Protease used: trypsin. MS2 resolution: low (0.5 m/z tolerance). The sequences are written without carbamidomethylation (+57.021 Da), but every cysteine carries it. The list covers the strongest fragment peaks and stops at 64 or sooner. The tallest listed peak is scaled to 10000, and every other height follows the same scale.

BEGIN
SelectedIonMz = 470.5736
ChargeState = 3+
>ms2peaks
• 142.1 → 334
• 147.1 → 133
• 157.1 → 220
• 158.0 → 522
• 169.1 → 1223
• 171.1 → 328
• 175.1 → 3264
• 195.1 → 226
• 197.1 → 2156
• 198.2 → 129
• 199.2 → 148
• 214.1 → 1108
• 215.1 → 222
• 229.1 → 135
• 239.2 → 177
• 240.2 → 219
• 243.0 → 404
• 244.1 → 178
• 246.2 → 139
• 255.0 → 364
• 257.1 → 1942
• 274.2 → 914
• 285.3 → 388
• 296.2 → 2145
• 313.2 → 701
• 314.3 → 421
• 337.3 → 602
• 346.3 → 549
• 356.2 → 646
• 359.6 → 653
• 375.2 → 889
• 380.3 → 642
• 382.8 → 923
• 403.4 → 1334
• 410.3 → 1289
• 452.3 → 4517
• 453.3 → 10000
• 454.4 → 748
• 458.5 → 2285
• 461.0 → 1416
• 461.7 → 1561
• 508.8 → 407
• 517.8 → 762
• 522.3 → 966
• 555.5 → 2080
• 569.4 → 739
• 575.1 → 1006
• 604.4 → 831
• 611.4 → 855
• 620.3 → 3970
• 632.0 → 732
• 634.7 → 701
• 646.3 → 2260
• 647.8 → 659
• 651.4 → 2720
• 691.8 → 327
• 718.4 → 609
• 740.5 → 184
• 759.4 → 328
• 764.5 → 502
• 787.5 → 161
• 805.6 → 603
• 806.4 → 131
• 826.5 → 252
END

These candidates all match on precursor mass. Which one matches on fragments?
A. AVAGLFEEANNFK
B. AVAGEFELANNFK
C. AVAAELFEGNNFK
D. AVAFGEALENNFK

D fits best.

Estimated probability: 99%
Peak annotations:
  171.1 b2
  214.1 a3
  380.3 b8^2
  382.8 y6^2
  522.3 y4
  611.4 y11-H2O^2
  620.3 y11^2
  646.3 b7
  651.4 y5
  759.4 b8
  764.5 y6